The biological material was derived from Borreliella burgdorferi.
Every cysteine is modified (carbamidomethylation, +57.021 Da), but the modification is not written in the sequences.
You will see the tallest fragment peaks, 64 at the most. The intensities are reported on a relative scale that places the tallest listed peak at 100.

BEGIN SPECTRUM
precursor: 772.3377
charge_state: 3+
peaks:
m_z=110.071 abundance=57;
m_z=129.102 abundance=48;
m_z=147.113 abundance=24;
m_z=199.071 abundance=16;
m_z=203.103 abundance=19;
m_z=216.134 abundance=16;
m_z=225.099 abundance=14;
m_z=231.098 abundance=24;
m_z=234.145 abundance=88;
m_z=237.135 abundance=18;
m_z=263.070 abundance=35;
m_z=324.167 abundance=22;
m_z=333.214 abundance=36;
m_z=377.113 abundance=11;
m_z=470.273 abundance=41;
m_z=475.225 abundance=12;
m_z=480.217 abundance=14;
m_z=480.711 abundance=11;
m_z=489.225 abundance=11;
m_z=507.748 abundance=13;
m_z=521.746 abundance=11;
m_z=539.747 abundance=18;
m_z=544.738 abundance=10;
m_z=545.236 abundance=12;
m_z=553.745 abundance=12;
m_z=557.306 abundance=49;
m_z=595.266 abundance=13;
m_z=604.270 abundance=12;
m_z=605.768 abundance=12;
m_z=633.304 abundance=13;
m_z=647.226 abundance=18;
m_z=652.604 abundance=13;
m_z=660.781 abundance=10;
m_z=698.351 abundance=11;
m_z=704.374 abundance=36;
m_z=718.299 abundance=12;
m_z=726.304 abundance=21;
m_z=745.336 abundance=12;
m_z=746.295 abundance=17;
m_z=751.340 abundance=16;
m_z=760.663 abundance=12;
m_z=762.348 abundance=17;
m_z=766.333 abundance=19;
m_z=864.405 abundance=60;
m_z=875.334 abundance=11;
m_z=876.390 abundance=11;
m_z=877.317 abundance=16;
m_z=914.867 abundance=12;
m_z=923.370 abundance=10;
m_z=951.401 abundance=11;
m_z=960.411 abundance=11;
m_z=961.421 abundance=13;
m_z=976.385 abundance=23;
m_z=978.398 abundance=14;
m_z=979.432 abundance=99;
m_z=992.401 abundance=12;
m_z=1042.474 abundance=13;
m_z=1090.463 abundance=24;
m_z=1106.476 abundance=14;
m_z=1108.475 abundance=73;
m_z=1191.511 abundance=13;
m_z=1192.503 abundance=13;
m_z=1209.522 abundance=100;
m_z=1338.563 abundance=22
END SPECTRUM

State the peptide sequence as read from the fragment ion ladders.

Precursor m/z 772.3377, charge 3+, neutral mass 2313.991 Da.

y ions read from the C-terminal end; the starting point is water plus a proton (19.018):
y1 147.113: +128.095 = K
y2 234.145: +87.032 = S
y3 333.214: +99.069 = V
y4 470.273: +137.059 = H
y5 557.306: +87.033 = S
y6 704.374: +147.068 = F
y7 864.405: +160.031 = C(+57.02)
y8 979.432: +115.027 = D
y9 1108.475: +129.043 = E
y10 1209.522: +101.047 = T
y11 1338.563: +129.041 = E
Between the last y ion and the whole peptide (MH+): 976.44 = a gap of unknown composition

b series, read from the N-terminus, starting from a proton (1.007):
b2 263.070: +262.063 = a gap (could be D + M(+15.99), or M + M, in either order)
b3 377.113: +114.043 = N
b5 633.304: +256.191 = a gap consistent with K + K
b6 762.348: +129.044 = E
b7 876.390: +114.042 = N
b9 1106.476: +230.086 = a gap (could be E + T, in either order)

Between the cleavages of b 876.390 and y 1338.563, by the precursor mass: 101.05 = T

From these steps alone: (262.063 Da)N(256.191 Da)ENTETEDCFSHVSK.

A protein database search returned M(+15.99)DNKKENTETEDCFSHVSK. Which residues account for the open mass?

262.063 Da is M(+15.99)D, whose residues add up to 262.062.
256.191 Da is KK, whose residues add up to 256.190.
The whole peptide comes to 2313.984 Da, against 2313.991 measured.

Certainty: almost certain
Assigned peaks:
imm(H): 110.071
y1-H2O: 129.102
y1: 147.113
b2-CH4SO: 199.071
int TE-CO: 203.103
y2-H2O: 216.134
int SH: 225.099
int TE: 231.098
y2: 234.145
int HV: 237.135
b2: 263.070
int SHV: 324.167
y3: 333.214
b3: 377.113
y4: 470.273
b8-H2O++: 480.217
b8-NH3++: 480.711
b8++: 489.225
b9-H2O++: 544.738
b9-NH3++: 545.236
b9++: 553.745
y5: 557.306
b10-H2O++: 595.266
b10++: 604.270
b5: 633.304
y11-H2O++: 660.781
b6-CH4SO: 698.351
y6: 704.374
b12++: 726.304
b6: 762.348
prec-H2O+++: 766.333
y7: 864.405
b7: 876.390
b15++: 923.370
b8-NH3: 960.411
y8-H2O: 961.421
y8: 979.432
b9-CH4SO: 1042.474
y9-H2O: 1090.463
b9: 1106.476
y9: 1108.475
y10-H2O: 1191.511
y10-NH3: 1192.503
y10: 1209.522
y11: 1338.563